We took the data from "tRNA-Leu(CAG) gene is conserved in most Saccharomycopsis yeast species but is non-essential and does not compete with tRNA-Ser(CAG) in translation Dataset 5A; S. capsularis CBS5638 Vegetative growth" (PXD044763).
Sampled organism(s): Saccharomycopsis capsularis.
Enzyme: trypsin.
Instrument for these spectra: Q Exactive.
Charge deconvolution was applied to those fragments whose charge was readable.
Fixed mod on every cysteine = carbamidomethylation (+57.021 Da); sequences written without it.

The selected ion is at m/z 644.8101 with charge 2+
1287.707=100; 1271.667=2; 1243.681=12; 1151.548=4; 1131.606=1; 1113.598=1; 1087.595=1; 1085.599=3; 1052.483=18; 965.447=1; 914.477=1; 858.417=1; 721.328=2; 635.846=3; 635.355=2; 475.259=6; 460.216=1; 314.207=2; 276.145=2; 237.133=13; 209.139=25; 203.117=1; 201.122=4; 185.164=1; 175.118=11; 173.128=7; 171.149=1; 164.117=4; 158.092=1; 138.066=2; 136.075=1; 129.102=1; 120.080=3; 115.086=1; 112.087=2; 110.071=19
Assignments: [(175.118, "y1 +R"), (475.259, "y4 +TQA"), (721.328, "y6 +MD"), (965.447, "y8 +ML"), (1052.483, "y9 +S"), (1151.548, "y10 +V"), (237.133, "b2 +HV"), (158.092, "y1-NH3"), (209.139, "a2"), (110.071, "immonium H"), (112.087, "immonium R-NH3")]
Sequences that fit:
1) HVSMLMDTQAR [99%]
Intensity explained: 39%
Backbone bonds with an ion: 6 of 10
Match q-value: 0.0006
Neutral mass: 1287.606 Da
Residues the ladder does not order: M4-L5, M6-D7, T8-A10